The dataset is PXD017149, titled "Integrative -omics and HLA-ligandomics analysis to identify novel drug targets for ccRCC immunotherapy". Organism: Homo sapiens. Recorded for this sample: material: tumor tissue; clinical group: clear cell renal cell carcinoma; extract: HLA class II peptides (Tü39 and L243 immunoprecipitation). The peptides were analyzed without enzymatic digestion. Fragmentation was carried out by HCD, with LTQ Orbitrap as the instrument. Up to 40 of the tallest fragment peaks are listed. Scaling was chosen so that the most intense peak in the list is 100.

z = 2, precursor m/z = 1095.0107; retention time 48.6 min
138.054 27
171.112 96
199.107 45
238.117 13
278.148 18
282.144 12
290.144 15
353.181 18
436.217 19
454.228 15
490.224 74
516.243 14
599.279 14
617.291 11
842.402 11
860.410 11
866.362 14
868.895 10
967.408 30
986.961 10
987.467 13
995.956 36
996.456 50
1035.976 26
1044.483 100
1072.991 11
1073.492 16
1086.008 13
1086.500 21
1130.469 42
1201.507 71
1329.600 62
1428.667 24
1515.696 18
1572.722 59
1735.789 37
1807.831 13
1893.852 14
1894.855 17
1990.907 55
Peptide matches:
* TPPSAYGSVKAYTNFDAERD	near certain, 99%
PTMs: none | Monoisotopic mass: 2188.0073 Da | Explained intensity: 92% | Bonds covered: 14 of 19 | Measured neutral mass: 2188.007 Da | Stretches of unproven order: S4-A5, N14-D16, A17-E18, R19-D20
Fragment ions: 171.11 a2; 199.11 b2; 278.15 b3-H2O; 282.14 int PPS; 290.14 y2; 353.18 int PPSA; 436.22 b5-H2O; 454.23 b5; 490.22 y4; 516.24 int PPSAY; 599.28 b6-H2O; 617.29 b6; 842.40 b9-H2O; 860.41 b9; 866.36 y7; 967.41 y8; 986.96 y18-H2O++; 987.47 y18-H2O++ M+1; 995.96 y18++; 996.46 y18++ M+1; 1035.98 y19-NH3++; 1044.48 y19++; 1086.01 parent-H2O++; 1086.50 parent-NH3++; 1130.47 y9; 1201.51 y10; 1329.60 y11; 1428.67 y12; 1515.70 y13; 1572.72 y14; 1735.79 y15; 1893.85 y17; 1894.86 y17 M+1; 1990.91 y18